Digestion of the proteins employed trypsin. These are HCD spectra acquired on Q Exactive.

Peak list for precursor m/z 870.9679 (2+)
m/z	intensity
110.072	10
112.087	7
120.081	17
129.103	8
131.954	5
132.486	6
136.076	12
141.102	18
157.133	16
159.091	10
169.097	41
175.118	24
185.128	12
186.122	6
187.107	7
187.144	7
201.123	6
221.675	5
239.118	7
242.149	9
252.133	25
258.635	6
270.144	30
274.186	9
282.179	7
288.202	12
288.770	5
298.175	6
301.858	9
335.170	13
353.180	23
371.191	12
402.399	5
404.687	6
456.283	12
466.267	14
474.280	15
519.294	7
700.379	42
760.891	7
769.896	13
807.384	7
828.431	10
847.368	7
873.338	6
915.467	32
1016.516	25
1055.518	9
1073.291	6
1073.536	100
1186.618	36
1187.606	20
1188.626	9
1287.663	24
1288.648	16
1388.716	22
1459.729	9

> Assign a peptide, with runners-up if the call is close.
ALPATTLGTSQPEWLR
Confidence: very high

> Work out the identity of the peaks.
1073.536 y(9); 700.379 y(5); 169.097 int. PA; 1186.618 y(10); 915.467 y(7); 270.144 int. PAT; 1016.516 y(8); 252.133 int. PAT-H2O; 175.118 y(1); 1287.663 y(11); 1388.716 y(12); 141.102 int. PA-CO; 157.133 a(2); 474.280 y(3); 769.896 y(14)-H2O^2+; 371.191 int. PATT; 185.128 b(2); 288.202 y(2); 828.431 y(6); 159.091 immonium W; 1459.729 y(13); 1055.518 y(9)-H2O; 282.179 b(3); 112.087 immonium R-NH3

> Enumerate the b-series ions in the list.
b2 and b3.

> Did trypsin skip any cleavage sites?
Missed cleavages: none.

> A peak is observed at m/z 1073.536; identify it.
That peak, m/z 1073.536, is y(9): the last 9 residues (GTSQPEWLR), charge 1+.

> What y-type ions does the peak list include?
y1, y2, y3, y5, y6, y7, y8, y9, y10, y11, y12 and y13.